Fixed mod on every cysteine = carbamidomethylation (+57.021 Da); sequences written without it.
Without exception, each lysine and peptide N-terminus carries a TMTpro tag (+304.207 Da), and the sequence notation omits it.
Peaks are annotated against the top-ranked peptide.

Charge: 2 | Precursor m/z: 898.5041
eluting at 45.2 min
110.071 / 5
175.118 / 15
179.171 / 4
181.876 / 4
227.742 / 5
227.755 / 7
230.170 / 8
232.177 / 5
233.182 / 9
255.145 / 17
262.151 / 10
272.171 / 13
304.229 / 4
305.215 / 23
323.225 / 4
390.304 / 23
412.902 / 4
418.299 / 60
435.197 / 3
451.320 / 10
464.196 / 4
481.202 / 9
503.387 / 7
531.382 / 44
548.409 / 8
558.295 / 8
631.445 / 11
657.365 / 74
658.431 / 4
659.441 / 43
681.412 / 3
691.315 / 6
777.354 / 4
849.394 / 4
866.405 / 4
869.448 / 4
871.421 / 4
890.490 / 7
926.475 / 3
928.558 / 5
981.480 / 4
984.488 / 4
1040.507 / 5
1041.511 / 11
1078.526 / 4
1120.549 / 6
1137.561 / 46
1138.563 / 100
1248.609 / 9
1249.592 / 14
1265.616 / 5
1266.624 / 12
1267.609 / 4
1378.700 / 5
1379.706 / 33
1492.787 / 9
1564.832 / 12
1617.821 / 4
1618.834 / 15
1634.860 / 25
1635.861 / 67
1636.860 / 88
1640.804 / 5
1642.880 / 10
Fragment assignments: 175.118 -> y1 +R; 272.171 -> y2 +P; 558.295 -> y6; 657.365 -> y7 +V; 869.448 -> y9 +PD; 926.475 -> y10 +G; 1040.507 -> y12 +GG; 1137.561 -> y13 +P; 1265.616 -> y14 +Q; 1378.700 -> y15 +L; 418.299 -> b1 +L; 531.382 -> b2 +L; 659.441 -> b3 +Q; 255.145 -> y2-NH3; 390.304 -> a1; 503.387 -> a2; 631.445 -> a3; 481.202 -> int(PGGGPD); 305.215 -> intact tag
Putative peptide: LLQPGGGPDVGTGAPR
Estimated confidence: 0.99
Next best: -
Calculated mass: 1794.9913 Da | Precursor error: +1.3 ppm | Matched intensity: 42% | Cleavages seen: 10 of 15 | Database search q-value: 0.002 | Species: Homo sapiens | Residues whose order the peaks leave open: P8-D9, G11-A14

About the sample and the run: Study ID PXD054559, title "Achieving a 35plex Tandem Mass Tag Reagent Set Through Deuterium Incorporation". The analysed material came from Homo sapiens. Experimental condition: material: cells. Digestion protease: trypsin. MS/MS fragmentation: HCD.